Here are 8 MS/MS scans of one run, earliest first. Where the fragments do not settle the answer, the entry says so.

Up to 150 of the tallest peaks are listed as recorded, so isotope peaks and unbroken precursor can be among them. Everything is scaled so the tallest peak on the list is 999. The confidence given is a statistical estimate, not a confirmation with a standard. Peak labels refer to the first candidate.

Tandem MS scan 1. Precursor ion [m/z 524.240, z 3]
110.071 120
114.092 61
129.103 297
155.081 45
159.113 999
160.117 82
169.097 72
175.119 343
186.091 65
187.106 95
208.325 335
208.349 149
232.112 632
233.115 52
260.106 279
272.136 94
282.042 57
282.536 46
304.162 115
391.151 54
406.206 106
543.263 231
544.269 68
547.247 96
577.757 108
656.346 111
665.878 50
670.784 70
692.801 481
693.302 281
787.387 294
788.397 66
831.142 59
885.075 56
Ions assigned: no ion series assigned
Best candidate: unknown

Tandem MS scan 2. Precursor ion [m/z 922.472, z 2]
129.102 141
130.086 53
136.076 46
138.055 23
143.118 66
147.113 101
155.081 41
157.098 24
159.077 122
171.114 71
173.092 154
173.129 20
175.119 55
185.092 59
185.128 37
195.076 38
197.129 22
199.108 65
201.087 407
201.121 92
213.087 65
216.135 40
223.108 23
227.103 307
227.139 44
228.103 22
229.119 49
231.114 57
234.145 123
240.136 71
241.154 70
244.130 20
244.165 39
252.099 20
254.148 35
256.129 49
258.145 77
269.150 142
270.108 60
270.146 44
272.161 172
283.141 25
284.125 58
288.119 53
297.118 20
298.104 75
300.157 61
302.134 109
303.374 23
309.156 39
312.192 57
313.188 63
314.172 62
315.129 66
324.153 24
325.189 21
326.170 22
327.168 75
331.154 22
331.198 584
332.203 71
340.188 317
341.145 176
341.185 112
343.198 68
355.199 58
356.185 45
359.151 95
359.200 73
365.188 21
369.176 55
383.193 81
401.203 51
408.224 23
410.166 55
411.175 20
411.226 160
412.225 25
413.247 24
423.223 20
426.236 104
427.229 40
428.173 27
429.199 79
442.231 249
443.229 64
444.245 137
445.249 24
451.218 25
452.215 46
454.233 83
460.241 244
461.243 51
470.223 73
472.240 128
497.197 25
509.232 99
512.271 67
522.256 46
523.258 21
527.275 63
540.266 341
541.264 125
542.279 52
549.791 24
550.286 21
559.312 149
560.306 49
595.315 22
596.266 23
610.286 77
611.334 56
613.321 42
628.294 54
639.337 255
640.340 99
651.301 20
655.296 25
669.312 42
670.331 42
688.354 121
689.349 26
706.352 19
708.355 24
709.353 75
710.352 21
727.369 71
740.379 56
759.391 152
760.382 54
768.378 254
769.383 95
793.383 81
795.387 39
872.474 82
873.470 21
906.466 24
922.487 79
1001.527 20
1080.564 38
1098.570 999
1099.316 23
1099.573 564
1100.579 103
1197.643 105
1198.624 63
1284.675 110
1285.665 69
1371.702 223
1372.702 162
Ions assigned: no ion series assigned
Best candidate: no peptide assigned

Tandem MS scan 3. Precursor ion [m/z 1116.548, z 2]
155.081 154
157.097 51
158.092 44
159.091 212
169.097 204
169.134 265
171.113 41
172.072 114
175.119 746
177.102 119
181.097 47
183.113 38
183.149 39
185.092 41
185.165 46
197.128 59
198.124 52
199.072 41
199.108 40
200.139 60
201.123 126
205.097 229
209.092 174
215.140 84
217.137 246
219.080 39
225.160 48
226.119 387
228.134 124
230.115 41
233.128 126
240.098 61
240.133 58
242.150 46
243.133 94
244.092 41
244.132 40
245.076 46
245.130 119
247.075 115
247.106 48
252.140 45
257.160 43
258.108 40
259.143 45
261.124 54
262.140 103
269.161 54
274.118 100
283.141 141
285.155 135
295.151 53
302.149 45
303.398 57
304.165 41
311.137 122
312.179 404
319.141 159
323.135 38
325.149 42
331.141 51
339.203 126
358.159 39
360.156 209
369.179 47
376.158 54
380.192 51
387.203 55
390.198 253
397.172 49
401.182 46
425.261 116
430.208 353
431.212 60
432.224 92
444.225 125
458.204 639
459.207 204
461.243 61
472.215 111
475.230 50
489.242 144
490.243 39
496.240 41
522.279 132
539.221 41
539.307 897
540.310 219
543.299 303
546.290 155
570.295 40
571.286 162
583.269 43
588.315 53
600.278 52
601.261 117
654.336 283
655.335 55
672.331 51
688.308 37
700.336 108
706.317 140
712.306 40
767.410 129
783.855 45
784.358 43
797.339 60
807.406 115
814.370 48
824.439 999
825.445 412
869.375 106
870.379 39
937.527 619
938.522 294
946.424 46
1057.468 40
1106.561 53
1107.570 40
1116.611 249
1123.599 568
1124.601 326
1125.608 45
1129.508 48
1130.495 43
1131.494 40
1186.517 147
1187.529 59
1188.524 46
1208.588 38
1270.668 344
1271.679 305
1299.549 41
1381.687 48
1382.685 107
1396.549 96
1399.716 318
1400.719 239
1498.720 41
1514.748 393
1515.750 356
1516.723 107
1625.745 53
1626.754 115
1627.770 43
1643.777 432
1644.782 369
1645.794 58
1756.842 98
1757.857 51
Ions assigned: no ion series assigned
Best candidate: no peptide assigned
Several fragments fit a peptide of similar m/z: VGFGNLEDEFWLGLDNIHR (2+, m/z 1116.04): 157.097 [b2] | 175.119 [y1] | 304.165 [b3] | 312.179 [y2] | 425.261 [y3] | 475.230 [b5] | 539.307 [y4] | 588.315 [b6] | 654.336 [y5] | 824.439 [y7] | 937.527 [y8] | 1123.599 [y9] | 1270.668 [y10] | 1399.716 [y11] | 1514.748 [y12] | 1643.777 [y13]

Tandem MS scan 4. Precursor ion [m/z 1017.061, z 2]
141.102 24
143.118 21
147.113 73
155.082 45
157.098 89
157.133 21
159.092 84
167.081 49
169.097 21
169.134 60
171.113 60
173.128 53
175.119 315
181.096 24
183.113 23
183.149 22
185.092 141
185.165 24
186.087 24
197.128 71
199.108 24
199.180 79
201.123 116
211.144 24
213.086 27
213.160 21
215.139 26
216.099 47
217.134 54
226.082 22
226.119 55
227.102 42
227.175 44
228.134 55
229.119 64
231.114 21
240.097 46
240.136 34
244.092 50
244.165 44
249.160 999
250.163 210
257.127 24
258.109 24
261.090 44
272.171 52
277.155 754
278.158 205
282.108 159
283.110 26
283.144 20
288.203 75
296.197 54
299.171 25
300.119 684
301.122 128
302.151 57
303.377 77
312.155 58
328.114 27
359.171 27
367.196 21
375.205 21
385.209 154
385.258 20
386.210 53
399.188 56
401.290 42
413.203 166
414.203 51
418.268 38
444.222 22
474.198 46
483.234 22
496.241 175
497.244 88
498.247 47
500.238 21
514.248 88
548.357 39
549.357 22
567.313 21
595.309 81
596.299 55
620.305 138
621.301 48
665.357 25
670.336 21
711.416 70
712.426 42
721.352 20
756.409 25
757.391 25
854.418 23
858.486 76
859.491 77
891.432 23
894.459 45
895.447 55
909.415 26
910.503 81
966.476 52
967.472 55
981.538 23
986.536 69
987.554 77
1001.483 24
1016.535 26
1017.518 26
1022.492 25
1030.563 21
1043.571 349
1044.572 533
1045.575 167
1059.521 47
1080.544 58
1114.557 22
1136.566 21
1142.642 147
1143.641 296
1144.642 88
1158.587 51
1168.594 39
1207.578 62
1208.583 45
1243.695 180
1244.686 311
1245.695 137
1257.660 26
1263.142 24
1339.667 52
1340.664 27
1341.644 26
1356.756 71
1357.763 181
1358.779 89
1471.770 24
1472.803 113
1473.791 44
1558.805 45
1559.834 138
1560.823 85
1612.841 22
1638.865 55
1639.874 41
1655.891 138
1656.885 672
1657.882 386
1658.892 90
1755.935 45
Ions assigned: no ion series assigned
Best candidate: unknown

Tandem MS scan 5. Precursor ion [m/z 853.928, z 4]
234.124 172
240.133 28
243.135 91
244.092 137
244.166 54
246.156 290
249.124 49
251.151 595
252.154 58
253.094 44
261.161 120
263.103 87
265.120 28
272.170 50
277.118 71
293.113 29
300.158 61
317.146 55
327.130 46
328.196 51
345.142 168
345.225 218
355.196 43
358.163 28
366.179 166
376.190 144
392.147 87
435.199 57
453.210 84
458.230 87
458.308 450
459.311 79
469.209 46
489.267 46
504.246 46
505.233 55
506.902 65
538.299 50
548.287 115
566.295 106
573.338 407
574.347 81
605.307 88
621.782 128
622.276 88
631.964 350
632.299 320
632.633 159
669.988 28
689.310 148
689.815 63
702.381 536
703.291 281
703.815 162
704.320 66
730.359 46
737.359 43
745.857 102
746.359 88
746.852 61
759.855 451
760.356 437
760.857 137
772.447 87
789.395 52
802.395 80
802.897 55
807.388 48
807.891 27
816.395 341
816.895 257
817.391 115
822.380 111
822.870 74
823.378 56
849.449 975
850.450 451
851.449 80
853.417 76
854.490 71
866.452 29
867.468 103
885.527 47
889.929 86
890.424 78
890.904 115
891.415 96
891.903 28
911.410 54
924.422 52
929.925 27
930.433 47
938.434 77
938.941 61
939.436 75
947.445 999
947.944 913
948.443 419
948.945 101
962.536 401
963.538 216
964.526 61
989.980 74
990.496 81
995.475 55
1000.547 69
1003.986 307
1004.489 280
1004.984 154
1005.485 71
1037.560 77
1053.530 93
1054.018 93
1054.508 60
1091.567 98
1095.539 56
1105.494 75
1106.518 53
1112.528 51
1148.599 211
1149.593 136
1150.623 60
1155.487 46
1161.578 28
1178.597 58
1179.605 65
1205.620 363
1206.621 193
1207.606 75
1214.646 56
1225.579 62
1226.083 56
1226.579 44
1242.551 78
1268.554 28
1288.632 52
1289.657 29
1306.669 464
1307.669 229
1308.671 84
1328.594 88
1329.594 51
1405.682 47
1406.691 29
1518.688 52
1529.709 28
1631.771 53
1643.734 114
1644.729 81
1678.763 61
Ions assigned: no ion series assigned
Best candidate: no confident match

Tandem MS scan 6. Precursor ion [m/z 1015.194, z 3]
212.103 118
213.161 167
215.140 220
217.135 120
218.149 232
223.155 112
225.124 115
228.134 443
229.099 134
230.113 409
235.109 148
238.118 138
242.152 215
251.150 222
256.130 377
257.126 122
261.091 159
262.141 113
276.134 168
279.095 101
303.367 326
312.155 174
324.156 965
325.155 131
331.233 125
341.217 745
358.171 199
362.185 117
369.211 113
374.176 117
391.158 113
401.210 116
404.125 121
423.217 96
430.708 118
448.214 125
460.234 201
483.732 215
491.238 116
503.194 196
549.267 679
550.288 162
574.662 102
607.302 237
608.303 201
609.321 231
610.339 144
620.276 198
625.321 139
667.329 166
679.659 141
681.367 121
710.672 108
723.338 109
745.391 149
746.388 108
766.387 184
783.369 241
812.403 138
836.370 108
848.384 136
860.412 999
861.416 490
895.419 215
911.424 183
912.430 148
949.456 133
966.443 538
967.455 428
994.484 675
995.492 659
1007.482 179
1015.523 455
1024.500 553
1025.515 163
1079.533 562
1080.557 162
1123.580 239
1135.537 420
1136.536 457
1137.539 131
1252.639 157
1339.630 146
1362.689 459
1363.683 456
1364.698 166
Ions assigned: no ion series assigned
Best candidate: unassigned

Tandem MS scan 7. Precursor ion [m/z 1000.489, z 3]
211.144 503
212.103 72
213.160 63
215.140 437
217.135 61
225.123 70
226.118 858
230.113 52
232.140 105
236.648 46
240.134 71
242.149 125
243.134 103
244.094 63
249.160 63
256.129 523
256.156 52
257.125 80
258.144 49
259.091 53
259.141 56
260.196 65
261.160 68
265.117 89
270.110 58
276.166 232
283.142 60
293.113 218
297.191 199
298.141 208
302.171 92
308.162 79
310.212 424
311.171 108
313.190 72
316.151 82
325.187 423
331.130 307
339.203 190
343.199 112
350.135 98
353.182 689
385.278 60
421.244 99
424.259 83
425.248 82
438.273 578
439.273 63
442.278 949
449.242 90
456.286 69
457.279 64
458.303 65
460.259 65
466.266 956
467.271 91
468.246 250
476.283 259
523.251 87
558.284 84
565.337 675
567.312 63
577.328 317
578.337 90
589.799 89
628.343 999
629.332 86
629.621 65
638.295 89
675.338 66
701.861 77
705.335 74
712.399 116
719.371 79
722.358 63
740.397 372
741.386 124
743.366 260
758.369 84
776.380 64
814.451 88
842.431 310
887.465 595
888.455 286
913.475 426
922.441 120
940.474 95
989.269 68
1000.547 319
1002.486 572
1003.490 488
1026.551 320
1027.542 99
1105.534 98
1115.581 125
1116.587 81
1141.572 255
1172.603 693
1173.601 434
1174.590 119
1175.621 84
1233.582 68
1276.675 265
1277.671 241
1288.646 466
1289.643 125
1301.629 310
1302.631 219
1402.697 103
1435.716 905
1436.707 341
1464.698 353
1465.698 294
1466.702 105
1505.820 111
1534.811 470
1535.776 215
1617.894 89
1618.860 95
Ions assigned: no ion series assigned
Best candidate: unknown
Several fragments fit a peptide of similar m/z: TLSSSTQASIEIDSLYEGIDFYTSITR (3+, m/z 999.83): 215.140 [b2] | 276.166 [y2] | 302.171 [b3] | 476.283 [y4] | 577.328 [y5] | 740.397 [y6] | 776.380 [b8] | 887.465 [y7] | 1002.486 [y8] | 1105.534 [b11] | 1301.629 [y11] | 1464.698 [y12]

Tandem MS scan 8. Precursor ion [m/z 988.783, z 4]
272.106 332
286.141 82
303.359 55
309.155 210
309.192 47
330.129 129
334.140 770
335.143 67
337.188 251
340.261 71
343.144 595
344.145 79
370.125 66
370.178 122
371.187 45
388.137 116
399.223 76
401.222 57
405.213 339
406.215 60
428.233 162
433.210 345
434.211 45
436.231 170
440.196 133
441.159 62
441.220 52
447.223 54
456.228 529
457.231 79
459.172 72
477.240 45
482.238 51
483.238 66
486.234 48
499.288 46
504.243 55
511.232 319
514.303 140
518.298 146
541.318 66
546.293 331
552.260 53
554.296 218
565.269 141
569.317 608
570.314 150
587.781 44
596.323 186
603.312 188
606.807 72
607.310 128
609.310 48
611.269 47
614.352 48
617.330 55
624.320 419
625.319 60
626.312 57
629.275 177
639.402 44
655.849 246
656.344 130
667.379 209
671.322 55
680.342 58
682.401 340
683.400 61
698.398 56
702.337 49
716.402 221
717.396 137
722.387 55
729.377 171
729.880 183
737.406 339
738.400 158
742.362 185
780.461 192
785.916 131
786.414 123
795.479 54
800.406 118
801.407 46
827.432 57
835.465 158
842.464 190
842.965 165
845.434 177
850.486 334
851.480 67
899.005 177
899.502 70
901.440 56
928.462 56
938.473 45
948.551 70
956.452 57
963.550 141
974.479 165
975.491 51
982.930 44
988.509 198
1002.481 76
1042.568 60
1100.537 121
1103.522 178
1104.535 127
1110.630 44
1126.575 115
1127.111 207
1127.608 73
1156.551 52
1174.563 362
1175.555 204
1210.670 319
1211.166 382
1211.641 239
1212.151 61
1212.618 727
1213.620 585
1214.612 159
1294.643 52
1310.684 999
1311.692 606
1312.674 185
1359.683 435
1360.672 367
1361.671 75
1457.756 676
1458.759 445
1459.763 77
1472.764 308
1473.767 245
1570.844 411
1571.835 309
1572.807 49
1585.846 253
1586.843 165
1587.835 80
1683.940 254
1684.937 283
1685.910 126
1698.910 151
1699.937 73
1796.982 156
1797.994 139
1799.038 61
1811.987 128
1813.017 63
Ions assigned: no ion series assigned
Best candidate: no confident match

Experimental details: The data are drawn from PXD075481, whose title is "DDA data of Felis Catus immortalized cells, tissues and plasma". This one is from Felis catus. Sample conditions: material: brain tissue; health: healthy. Cleaved with trypsin. Instrument and fragmentation method: Q Exactive HF, HCD.